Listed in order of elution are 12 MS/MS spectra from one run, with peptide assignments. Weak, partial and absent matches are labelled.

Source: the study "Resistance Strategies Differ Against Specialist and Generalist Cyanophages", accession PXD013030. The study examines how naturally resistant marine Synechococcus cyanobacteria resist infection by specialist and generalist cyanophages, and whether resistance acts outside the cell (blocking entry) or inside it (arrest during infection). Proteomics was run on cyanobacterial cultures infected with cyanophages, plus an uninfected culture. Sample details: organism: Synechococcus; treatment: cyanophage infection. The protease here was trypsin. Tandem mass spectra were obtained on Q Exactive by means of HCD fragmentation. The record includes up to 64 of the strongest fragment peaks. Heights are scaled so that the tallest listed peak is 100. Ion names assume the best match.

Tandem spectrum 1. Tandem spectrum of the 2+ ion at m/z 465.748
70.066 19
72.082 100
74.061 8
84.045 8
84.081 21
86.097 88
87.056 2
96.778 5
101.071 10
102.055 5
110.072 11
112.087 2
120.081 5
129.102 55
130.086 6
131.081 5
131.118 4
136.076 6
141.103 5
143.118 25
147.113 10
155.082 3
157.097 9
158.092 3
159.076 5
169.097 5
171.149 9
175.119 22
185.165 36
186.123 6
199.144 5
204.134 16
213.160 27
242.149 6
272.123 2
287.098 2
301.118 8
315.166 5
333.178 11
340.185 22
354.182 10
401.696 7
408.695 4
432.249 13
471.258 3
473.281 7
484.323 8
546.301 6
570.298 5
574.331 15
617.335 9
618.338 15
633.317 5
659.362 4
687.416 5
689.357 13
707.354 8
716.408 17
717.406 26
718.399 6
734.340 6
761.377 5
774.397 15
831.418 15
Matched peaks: y1 +K (147.11), y2 +E[Carbamidomethyl] (333.18), y3 +V (432.25), y5 +NL (659.36), y6 +D (774.40), y7 +G (831.42), b2 +VG (157.10), b3 +D (272.12), y1-17 (130.09), y2-18 (315.17), a2 (129.10), int LV-28 (185.17), int LV (213.16), int GDN (287.10), immonium V (72.08), immonium K-17 (84.08), immonium L/I (86.10), immonium N (87.06)
Suggested sequence: VGDNLVE[Carbamidomethyl]K
Probability correct: 0.75

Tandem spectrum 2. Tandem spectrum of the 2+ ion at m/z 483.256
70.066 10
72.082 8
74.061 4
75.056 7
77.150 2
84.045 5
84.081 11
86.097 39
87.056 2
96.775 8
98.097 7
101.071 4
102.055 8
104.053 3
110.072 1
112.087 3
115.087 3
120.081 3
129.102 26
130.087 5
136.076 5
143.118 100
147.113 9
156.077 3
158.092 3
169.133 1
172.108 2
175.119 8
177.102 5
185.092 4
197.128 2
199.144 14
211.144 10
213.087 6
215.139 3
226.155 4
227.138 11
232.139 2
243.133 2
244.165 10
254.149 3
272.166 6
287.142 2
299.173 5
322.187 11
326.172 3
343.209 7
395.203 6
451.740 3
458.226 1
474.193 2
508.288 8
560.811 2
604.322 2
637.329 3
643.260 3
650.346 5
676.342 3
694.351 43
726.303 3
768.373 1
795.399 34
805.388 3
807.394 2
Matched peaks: no ion series assigned
Suggested sequence: unidentified

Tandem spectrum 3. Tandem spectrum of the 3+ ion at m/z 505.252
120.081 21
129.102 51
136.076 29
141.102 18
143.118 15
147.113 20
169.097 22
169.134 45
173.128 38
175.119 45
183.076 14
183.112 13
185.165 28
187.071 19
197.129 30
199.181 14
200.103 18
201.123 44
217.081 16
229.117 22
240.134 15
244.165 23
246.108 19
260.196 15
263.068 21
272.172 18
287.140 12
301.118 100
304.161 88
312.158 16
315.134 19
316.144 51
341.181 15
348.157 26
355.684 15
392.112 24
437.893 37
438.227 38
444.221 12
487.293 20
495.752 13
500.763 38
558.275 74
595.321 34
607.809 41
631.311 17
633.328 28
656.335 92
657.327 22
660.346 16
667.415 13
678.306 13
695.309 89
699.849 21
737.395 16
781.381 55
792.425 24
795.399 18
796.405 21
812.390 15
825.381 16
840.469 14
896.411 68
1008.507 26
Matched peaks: y1 +R (175.12), y2 +P (272.17), y6^2 (355.68), y7 +D (825.38), b2 +AQ (200.10), b2-17 (183.08)
Suggested sequence: AQM[Oxidation]NLLDSHDVPR selected as M+2
Probability correct: 0.55

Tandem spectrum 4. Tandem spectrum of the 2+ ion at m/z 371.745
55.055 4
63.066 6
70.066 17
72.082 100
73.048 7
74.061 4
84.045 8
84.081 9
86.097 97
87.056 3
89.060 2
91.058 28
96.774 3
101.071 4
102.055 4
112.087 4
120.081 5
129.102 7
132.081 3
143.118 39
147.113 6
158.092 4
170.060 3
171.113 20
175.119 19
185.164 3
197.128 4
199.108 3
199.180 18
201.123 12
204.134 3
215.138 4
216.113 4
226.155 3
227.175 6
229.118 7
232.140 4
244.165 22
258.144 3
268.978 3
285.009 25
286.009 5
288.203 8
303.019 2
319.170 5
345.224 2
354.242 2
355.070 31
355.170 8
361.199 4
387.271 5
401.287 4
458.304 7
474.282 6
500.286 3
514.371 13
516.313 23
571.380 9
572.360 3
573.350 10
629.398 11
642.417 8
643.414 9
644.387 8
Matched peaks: y1 +K (147.11), y2 +P (244.17), y5 +LTL (571.38), y6 +A (642.42), b2 +VA (171.11), y1-18 (129.10), y2-18 (226.16), a2 (143.12), int LT-18 (197.13), int LT (215.14), immonium P (70.07), immonium V (72.08), immonium T (74.06), immonium K-17 (84.08), immonium L/I (86.10), y6 isotope (643.41)
Suggested sequence: VALTLPK selected as M+1
Probability correct: 0.70

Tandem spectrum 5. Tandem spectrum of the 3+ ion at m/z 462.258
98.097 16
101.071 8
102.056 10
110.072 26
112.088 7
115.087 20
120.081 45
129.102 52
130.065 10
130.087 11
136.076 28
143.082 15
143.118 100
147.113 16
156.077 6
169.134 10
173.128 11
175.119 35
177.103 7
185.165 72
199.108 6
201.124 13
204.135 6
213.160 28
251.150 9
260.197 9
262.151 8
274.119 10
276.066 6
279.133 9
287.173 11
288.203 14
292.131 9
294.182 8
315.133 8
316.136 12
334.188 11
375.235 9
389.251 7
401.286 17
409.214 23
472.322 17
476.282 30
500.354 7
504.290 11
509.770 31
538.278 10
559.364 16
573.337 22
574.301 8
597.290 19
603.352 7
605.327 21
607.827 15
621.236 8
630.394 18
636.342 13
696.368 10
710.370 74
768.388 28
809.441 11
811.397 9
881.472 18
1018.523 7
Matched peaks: y1 +R (175.12), y2 +S (262.15), y3 +I (375.24), y4 +T (476.28), y5 +E (605.33), y6 +Y (768.39), y7 +L (881.47), y8 +H (1018.52), y8^2 (509.77), y10^2 +PV (607.83), b4 (504.29), a1 (143.12), int PVH (334.19), immonium E (102.06), immonium H (110.07), immonium R-17 (112.09), immonium Y (136.08)
Suggested sequence: [Carbamidomethyl]-LPVHLYETISR
Probability correct: 0.65

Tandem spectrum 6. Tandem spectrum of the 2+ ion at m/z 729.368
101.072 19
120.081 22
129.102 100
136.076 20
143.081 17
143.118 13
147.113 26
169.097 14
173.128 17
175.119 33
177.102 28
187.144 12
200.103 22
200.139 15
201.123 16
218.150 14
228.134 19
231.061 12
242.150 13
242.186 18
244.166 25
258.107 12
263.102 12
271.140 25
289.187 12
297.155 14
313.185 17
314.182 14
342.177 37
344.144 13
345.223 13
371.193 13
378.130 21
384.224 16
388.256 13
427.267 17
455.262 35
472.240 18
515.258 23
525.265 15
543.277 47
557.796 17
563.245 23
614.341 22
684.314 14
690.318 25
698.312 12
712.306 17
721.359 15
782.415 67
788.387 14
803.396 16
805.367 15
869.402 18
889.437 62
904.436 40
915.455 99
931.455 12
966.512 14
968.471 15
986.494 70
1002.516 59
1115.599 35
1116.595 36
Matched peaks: y1 +K (147.11), y2 +A (218.15), y3 +A (289.19), y4 +V (388.26), y8 (915.46), y9 +A (986.49), y10^2 +K (557.80), y11^2 +L (614.34), b2 +N[Deamidated]D (231.06), b3 +L (344.14), b4 +K (472.24), b5 +A (543.28), y1-18 (129.10), y2-18 (200.14), y2-17 (201.12), b5-18 (525.27), int VAA (242.15), int PWEDVA (698.31)
Suggested sequence: N[Deamidated]DLKAPWEDVAAK
Probability correct: 0.98
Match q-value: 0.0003
Residues the ladder does not order: N1-D2, P6-D9

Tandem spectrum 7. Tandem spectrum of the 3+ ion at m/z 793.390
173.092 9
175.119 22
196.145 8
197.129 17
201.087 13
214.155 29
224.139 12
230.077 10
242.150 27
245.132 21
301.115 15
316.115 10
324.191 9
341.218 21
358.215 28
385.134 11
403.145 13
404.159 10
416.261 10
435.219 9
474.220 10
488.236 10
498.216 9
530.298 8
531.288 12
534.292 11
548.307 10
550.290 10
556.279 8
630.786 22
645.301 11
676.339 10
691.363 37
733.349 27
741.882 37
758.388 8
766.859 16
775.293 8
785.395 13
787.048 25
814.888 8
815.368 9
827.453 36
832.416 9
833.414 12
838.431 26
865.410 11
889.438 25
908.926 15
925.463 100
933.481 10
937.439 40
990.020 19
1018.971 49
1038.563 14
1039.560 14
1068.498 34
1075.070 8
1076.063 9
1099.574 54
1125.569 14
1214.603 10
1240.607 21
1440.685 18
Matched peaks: y1 +R (175.12), y3 +LQ (416.26), y4 +D (531.29), y6 +SD (733.35), y7 +V (832.42), y8 +G (889.44), y10 +PL (1099.57), y10^2 (550.29), y11 +D (1214.60), y12^2 +H (676.34), y15^2 +GYG (814.89), y16^2 +T (865.41), y17^2 +S (908.93), y18^2 +G (937.44), y19^2 +Y (1018.97), y20^2 +V (1068.50), b2 +QL (242.15), b3 +V (341.22), b2-18 (224.14), b3-17 (324.19), b12-18^2 (630.79), a2 (214.16), precursor-18^3 (787.05), y7 isotope (833.41)
Suggested sequence: QLVYGSTGYGHDPLGVSDDLQR selected as M+1
Probability correct: 0.99
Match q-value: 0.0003
Residues the ladder does not order: Q1-L2, G8-G10, P13-L14, S17-D18, L20-Q21

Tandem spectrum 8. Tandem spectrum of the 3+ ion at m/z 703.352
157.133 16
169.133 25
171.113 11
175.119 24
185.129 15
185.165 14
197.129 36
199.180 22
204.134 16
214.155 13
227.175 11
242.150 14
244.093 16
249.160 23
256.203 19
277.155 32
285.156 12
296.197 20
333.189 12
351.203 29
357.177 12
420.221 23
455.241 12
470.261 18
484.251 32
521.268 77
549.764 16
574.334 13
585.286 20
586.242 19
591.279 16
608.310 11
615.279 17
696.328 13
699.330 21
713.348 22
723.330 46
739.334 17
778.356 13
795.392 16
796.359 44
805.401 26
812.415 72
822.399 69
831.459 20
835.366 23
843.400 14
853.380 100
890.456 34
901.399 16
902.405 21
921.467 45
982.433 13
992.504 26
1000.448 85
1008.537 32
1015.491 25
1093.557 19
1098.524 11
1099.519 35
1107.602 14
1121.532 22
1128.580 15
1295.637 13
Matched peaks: no ion series assigned
Suggested sequence: none found

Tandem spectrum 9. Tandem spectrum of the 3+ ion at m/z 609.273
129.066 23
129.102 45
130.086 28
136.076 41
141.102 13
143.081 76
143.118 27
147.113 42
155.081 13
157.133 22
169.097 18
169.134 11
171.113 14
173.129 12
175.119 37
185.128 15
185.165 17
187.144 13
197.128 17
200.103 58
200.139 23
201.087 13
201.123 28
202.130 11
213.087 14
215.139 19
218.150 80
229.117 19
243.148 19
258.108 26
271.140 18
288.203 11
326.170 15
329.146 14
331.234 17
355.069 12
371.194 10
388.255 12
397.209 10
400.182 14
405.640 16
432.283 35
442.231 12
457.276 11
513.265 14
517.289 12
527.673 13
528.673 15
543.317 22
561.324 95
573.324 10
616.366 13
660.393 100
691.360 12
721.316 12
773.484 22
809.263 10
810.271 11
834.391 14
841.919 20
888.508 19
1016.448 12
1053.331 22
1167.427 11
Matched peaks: y1 +K (147.11), y2 +A (218.15), y3 +I (331.23), y4 +T (432.28), y5 +E (561.32), y6 +V (660.39), y8 +DL (888.51), b2 +AA (143.08), b3 +G (200.10), b4 +A (271.14), b5 +E (400.18), b6 +L (513.27), b9 +AGD[Cation:Fe] (809.26), b11 +ED (1053.33), y1-18 (129.10), y1-17 (130.09), y2-18 (200.14), y2-17 (201.12), y5-18 (543.32), int AG (129.07), int LA-28 (157.13), int LA (185.13), int TI-28 (187.14), int TI-18 (197.13), int AE (201.09), int TI (215.14), int DL (229.12), int GAE (258.11), int AGAE (329.15), int GAEL (371.19)
Suggested sequence: AAGAELAGDEDLVETIAK and an iron(III) ion in place of three protons (+52.911 Da), position not fixed by the fragments
Probability correct: 0.90

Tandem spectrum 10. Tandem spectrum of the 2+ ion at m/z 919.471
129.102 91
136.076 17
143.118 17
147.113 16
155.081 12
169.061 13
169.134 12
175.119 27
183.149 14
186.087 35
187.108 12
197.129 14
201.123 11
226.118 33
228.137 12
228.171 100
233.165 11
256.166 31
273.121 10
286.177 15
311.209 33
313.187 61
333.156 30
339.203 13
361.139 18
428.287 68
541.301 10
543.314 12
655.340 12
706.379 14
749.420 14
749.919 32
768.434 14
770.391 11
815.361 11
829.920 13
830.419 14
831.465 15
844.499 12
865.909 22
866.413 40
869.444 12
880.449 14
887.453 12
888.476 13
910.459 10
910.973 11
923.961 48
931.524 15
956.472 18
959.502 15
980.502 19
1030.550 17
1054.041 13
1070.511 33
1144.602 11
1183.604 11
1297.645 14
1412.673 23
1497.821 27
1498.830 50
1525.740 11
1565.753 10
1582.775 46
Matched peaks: y1 +K (147.11), y4 +PAL (428.29), y5 +D (543.31), y6 +Y (706.38), y7 +Y (869.44), y8 +S (956.47), y9 +N (1070.51), y10 +L (1183.60), y11 +N (1297.65), y12 +D (1412.67), y13 +L (1525.74), y14 +G (1582.78), b2 +[Carbamidomethyl]-VV (256.17), b3 +G (313.19), b5 +LD (541.30), b6 +N (655.34), b7 +L (768.43), y14-17 (1565.75), a1 (129.10), a2 (228.17), precursor-18^2 (910.46), immonium Y (136.08)
Suggested sequence: [Carbamidomethyl]-VVGLDNLNSYYDPALK
Probability correct: 0.65

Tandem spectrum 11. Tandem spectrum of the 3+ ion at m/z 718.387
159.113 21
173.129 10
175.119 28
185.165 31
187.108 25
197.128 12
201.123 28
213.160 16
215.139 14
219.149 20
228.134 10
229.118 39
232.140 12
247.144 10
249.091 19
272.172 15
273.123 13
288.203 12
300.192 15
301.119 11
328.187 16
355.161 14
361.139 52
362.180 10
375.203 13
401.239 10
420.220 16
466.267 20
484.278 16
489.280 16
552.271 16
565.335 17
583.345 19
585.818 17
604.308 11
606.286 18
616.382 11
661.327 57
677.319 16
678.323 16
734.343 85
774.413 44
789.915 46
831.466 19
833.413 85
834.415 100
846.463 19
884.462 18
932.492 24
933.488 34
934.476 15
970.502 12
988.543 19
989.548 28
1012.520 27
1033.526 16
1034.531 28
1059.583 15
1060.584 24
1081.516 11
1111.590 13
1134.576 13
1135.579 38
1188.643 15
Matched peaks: y1 +R (175.12), y2 +L (288.20), y8 (884.46), y9 +Q (1012.52), y10 +V (1111.59), y14^2 (789.92), y15^2 +L (846.46), y17^2 +TM[Oxidation] (970.50), b2 +VI (213.16), a2 (185.17)
Suggested sequence: VITM[Oxidation]LPEQLVQSSGDHLLR selected as M+1
Probability correct: 0.90
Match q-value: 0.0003
Residues the ladder does not order: V1-I2, T3-M4, P6-L9, S12-L17

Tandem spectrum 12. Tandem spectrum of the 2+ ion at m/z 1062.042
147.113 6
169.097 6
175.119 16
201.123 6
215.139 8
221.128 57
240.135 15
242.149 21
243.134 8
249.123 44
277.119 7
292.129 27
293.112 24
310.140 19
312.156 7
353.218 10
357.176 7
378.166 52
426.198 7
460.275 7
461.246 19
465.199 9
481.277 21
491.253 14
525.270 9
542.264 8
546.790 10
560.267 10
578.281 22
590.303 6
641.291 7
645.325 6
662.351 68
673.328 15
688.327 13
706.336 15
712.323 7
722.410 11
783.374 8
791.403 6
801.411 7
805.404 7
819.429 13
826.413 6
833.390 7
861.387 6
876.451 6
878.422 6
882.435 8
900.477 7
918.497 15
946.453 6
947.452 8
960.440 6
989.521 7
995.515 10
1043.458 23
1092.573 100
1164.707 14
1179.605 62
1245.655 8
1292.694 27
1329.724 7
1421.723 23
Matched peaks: y2 +QY (310.14), y6 (662.35), y7 +E (791.40), y8 +S (878.42), b3 +GAL (242.15), b4 +D (357.18), b7 +YSV (706.34), b8 +I (819.43), b9 +V (918.50), b10 +A (989.52), b13 +ANA (1245.66), y2-18 (292.13), y2-17 (293.11), y6-17 (645.33), y8-17 (861.39), b7-18 (688.33), b8-18 (801.41), b9-18 (900.48), int PAA (240.14), int PAAL (353.22), int DYSV (465.20), int PAALQ (481.28)
Suggested sequence: GALDYSVIVAANASEPAALQY
Probability correct: 0.99
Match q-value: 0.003
Termini: one end was not made by the enzyme
Residues the ladder does not order: G1-L3, Y5-V7, A11-A13, P16-L19, Q20-Y21